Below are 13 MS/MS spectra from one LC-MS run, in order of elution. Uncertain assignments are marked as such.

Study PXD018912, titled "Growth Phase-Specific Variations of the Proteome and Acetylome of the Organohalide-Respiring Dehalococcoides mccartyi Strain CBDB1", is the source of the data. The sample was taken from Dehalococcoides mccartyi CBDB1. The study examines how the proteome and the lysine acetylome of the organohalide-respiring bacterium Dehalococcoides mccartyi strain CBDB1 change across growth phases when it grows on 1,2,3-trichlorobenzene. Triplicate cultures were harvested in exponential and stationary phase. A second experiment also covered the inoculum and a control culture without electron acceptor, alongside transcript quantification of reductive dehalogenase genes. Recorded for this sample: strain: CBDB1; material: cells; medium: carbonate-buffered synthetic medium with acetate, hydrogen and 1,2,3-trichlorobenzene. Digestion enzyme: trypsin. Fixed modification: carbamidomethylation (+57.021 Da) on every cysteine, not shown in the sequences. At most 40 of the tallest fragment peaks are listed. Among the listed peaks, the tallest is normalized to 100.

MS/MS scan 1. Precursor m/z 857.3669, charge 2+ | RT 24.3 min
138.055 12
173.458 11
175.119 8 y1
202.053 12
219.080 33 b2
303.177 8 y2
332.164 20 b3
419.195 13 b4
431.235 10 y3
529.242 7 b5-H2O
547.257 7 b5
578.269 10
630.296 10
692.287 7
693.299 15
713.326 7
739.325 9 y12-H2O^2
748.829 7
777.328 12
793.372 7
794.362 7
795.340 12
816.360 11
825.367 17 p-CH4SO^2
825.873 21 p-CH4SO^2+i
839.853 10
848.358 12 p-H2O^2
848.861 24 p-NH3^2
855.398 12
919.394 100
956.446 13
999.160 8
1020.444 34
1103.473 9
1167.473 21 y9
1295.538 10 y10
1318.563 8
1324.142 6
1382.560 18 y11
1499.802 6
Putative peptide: AM[Oxidation]LSQMTPEDM[Dioxidation]QQR
Certainty: 55%
Next best: AM[Oxidation]LSQM[Dioxidation]TPEDMQQR (30%); none of these (15%)

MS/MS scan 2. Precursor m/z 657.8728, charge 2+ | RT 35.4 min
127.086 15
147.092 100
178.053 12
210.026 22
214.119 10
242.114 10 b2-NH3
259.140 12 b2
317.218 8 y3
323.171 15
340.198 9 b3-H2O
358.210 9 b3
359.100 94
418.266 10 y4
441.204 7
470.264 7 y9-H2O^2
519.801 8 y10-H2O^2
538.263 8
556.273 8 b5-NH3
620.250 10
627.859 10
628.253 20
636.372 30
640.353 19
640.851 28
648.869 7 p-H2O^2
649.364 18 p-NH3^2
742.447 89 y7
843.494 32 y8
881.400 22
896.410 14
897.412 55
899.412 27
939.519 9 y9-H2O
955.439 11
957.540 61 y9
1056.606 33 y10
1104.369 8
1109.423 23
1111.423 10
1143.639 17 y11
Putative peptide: K[Carbamyl]SVNTPVQTGIK
Certainty: 55%
Next best: [Carbamyl]-KSVNTPVQTGIK (30%)

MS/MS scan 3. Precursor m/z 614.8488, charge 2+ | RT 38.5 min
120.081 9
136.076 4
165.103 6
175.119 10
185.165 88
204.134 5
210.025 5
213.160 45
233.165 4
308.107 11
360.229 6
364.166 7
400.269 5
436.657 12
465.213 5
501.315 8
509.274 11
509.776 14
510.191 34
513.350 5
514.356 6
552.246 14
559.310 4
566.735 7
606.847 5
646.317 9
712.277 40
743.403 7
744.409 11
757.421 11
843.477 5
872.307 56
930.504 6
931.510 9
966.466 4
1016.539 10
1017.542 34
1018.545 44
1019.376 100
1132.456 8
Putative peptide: unknown

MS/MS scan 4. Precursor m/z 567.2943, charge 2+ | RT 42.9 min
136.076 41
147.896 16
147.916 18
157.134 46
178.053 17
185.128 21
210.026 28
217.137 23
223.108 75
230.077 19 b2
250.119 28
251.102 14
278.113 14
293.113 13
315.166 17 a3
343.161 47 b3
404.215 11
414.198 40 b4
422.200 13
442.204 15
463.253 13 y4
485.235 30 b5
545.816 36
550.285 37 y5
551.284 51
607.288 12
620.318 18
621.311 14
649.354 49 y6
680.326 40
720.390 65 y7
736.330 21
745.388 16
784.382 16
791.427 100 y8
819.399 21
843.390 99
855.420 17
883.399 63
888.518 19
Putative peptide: [Carbamyl]-GEIAAVSSTQK
Certainty: 90%
Mods: carbamylation on the N-terminus

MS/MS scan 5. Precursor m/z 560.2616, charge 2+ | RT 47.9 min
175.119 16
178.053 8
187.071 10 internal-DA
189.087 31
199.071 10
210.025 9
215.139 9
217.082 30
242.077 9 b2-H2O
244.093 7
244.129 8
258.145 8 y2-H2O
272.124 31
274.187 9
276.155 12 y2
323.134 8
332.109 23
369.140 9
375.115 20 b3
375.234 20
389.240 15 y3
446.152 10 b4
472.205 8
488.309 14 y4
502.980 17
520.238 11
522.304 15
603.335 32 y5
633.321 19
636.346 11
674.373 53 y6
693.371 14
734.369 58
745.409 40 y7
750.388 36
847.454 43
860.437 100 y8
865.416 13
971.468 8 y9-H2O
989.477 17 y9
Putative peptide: [Carbamyl]-SEDAADVIEK
Certainty: 90%
Mods: carbamylation on the N-terminus

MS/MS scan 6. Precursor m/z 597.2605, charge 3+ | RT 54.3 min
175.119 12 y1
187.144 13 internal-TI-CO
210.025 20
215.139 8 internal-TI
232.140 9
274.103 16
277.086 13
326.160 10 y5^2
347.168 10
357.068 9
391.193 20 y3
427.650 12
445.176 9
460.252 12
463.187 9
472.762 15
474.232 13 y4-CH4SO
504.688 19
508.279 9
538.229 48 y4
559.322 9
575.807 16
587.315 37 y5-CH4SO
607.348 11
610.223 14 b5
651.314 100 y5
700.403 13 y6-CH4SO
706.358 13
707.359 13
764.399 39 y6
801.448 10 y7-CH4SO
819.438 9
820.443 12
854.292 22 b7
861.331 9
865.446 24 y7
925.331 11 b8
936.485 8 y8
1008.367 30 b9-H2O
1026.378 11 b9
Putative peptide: MESVM[Dioxidation]EDATILM[Oxidation]TDR
Certainty: 50%
Next best: M[Dioxidation]ESVMEDATILM[Oxidation]TDR (40%)

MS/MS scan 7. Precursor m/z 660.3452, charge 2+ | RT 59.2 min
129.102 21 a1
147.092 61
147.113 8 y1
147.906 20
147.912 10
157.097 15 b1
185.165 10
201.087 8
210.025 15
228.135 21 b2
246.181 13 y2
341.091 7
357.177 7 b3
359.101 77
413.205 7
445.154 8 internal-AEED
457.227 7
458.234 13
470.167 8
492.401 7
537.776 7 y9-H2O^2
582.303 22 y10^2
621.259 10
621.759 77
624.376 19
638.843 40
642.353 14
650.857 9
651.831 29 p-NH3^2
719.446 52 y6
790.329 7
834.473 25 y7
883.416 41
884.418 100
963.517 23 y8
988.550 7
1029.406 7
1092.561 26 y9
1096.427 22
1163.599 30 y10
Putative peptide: [Carbamyl]-LAEEDPTFKVK
Certainty: 85%
Next best: none of these (15%)
Mods: carbamylation on the N-terminus

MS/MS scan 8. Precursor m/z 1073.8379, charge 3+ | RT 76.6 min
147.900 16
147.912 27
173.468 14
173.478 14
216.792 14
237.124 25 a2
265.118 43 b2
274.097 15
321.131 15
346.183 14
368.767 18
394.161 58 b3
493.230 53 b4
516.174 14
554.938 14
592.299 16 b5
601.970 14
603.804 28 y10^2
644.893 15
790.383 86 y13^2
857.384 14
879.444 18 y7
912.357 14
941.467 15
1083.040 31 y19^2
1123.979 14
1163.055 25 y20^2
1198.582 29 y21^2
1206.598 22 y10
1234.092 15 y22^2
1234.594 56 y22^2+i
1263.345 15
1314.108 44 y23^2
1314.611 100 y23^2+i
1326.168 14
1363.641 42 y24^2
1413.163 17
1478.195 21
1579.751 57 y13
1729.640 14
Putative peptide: TYEVVCAACGVQTTVPFEPTEGRPVYCK with an M+1 precursor
Certainty: 90%
Mods: only the fixed ones

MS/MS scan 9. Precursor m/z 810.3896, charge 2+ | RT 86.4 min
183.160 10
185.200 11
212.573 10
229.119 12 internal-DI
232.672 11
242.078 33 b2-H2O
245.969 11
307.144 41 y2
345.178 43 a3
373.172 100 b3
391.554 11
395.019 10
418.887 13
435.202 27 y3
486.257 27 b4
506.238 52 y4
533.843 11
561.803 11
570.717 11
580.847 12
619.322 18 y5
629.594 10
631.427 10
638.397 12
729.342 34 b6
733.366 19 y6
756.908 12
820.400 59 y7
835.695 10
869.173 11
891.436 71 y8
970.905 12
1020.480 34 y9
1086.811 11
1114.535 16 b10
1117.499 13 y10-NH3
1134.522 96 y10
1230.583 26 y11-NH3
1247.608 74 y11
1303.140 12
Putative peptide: [Carbamyl]-TDILNEASNIAQCK
Certainty: 90%
Mods: carbamylation on the N-terminus

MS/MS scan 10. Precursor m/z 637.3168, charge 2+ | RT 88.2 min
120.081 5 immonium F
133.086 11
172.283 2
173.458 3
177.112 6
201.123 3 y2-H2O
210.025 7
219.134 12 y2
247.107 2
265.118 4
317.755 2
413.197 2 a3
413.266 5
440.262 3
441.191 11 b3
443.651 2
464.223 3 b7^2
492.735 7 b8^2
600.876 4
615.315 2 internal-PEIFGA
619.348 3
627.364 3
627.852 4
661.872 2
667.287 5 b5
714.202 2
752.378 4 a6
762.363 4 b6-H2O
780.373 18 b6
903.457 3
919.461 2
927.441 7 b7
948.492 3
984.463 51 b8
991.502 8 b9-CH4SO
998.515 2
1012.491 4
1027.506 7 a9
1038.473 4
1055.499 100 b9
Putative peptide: [Carbamyl]-M[Oxidation]LHPEIFGAIS
Certainty: 75%
Next best: none of these (25%)

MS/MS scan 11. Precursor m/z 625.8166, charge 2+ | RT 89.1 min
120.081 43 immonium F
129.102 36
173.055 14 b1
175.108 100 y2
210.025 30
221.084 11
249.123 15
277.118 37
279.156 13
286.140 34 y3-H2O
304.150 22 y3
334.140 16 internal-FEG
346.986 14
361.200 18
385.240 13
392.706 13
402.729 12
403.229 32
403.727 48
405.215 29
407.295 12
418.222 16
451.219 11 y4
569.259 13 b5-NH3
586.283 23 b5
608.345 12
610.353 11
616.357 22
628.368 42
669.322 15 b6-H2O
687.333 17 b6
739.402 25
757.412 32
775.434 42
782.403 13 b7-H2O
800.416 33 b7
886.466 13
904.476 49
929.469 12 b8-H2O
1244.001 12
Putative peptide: [Carbamyl]-EGDKITLFEGV
Certainty: 85%
Next best: none of these (15%)
Mods: carbamylation on the N-terminus

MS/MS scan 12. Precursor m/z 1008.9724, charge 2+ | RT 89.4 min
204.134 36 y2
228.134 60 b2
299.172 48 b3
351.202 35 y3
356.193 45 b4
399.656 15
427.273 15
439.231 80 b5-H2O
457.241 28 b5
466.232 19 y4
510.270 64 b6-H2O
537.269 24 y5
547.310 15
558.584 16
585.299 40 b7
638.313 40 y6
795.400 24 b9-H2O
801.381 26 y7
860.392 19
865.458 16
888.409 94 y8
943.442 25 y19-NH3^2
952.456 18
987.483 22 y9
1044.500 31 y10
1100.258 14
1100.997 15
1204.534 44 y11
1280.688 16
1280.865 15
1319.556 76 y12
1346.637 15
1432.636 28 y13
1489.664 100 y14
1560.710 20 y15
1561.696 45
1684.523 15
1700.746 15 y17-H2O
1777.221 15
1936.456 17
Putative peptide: [Carbamyl]-ALAGTAGLDCGVSYTADFGK
Certainty: 90%
Mods: carbamylation on the N-terminus

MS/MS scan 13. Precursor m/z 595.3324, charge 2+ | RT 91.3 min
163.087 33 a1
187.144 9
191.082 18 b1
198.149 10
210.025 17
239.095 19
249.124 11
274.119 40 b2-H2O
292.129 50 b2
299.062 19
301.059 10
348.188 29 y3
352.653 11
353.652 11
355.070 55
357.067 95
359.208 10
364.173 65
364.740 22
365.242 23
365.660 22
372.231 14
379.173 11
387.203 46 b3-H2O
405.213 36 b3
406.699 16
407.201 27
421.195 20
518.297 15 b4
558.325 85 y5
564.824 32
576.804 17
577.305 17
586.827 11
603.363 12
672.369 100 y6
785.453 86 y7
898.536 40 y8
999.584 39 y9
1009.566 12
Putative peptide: [Carbamyl]-FTLLNPISNK
Certainty: 90%
Mods: carbamylation on the N-terminus